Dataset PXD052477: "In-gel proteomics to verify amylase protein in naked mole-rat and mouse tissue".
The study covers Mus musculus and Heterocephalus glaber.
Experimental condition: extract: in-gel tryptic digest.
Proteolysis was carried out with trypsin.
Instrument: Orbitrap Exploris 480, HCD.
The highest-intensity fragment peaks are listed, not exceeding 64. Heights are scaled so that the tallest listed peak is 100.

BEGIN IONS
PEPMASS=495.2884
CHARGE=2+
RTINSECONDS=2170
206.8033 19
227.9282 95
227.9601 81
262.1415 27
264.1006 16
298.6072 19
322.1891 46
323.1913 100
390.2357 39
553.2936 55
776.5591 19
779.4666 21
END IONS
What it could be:
* (-17.03)-QVLLYKDK, 0.99
Monoisotopic mass: 988.5593 Da
Matched intensity: 26%
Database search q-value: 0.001
Annotation:
553.2936	y4
390.2357	y3
262.1415	y2
779.4666	y6